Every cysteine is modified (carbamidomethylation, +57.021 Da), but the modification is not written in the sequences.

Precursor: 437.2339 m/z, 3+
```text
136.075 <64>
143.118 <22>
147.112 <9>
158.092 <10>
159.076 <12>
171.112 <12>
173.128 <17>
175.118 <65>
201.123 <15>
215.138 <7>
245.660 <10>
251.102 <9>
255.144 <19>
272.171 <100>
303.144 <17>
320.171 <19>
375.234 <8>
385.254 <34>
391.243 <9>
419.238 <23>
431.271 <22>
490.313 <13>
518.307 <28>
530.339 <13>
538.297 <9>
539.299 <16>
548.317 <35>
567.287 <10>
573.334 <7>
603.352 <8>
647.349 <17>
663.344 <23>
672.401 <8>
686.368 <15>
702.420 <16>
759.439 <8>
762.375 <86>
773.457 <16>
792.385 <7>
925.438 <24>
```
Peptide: YRVVEDYIPR
Conf.: 99%
Formula: C60H92N16O17 | Theoretical neutral mass: 1308.6826 Da | Mass error: -2.1 ppm | Cleavages seen: 8 of 9 | Measured neutral mass: 1308.680 Da | Order not fixed by the main ion series: Y1-R2
Peak labels: 136.08 -> imm Y; 158.09 -> y_1-NH3; 175.12 -> y_1; 255.14 -> y_2-NH3; 272.17 -> y_2; 303.14 -> b_2-NH3; 320.17 -> b_2; 385.25 -> y_3; 391.24 -> a_3; 419.24 -> b_3; 490.31 -> a_4; 518.31 -> b_4; 548.32 -> y_4; 647.35 -> b_5; 663.34 -> y_5; 762.38 -> b_6; 792.39 -> y_6; 925.44 -> b_7

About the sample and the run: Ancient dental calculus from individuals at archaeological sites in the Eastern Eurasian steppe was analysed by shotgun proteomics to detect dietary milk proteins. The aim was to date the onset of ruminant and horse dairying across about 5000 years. Dental calculus demineralized, proteins extracted with a modified SP3 protocol, digested and analysed by LC-MS/MS on a Thermo Q Exactive. Sample details: organism: Homo sapiens (ancient); material: dental calculus; extract: demineralized, SP3 protein extraction. Enzymatic digestion was performed using trypsin. Acquisition instrument: Q Exactive.